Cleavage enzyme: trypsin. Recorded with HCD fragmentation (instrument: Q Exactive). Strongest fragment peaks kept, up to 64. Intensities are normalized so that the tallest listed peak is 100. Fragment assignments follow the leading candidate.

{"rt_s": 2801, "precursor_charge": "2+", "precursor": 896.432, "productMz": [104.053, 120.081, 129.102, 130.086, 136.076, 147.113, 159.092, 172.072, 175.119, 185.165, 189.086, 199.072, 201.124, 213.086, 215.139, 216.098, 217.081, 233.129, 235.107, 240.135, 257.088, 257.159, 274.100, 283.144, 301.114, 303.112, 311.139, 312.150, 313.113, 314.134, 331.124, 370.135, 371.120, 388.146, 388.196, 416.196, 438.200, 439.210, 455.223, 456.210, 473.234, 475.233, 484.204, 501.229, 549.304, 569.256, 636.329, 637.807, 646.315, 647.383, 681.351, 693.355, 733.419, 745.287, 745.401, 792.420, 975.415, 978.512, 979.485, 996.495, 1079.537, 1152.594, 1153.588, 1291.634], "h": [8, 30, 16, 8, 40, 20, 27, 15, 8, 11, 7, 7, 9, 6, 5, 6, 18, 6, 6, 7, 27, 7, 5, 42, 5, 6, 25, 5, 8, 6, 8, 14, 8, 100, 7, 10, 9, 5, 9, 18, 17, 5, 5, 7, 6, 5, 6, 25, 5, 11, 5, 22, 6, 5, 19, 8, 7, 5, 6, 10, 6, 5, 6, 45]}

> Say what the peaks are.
{"y(1)": 147.113, "y(6)": 636.329, "y(7)": 693.355, "y(8)": 792.420, "y(9)": 978.512, "y(10)": 1079.537, "y(12)": 1291.634, "y(12)²⁺": 646.315, "b(2)": 217.081, "b(3)": 331.124, "b(4)": 388.146, "b(5)": 501.229, "y(1)-H2O": 129.102, "y(1)-NH3": 130.086, "y(8)-NH3²⁺": 388.196, "y(12)-NH3²⁺": 637.807, "b(2)-H2O": 199.072, "b(3)-H2O": 313.113, "b(4)-H2O": 370.135, "b(4)-NH3": 371.120, "b(5)-NH3": 484.204, "a(2)": 189.086, "a(5)": 473.234, "internal NG": 172.072, "internal PD": 213.086, "internal TN": 216.098, "internal PDT": 314.134, "F immonium": 120.081, "W immonium": 159.092}

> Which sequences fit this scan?
DTNGIPDTWVGGFDAVK - 99%

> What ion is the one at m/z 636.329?
Ion y(6) is the peak at m/z 636.329: the last 6 residues (GFDAVK), charge 1+.